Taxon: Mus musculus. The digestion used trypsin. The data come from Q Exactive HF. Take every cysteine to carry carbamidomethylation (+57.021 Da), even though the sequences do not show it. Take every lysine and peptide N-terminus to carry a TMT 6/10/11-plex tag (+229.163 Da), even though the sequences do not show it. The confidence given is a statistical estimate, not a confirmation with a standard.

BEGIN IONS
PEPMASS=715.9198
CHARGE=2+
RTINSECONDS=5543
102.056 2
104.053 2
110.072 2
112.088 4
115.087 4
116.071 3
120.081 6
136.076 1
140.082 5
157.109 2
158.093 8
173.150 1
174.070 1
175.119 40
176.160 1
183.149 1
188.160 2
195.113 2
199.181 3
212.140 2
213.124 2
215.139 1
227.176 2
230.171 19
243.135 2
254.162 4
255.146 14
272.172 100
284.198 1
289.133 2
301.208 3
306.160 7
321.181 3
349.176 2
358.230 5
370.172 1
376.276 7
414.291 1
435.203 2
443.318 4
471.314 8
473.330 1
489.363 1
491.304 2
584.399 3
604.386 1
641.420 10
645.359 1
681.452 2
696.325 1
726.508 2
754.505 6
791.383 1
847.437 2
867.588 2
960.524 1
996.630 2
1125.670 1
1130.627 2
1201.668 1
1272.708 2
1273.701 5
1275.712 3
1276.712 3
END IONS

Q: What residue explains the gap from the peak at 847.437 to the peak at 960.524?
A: It works out to 113.087, which fits leucine or isoleucine (L/I) (residue mass 113.084).

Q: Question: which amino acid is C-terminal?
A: That is arginine (R).

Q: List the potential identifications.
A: AGLLGLLEEMR
Probability: 99%

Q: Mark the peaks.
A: 175.119 is y1; 230.171 is tag ion; 641.420 is b5; 158.093 is y1-NH3; 471.314 is b3; 306.160 is y2; 754.505 is b6; 358.230 is b2; 443.318 is a3; 112.088 is immonium R-NH3; 301.208 is b1; 584.399 is b4; 847.437 is y7; 435.203 is y3; 1130.627 is y10; 157.109 is y1-H2O; 726.508 is a6; 289.133 is y2-NH3; 102.056 is immonium E; 104.053 is immonium M; 996.630 is b8; 867.588 is b7; 284.198 is internal GLL; 1125.670 is b9; 960.524 is y8

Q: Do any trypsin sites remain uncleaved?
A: There are none.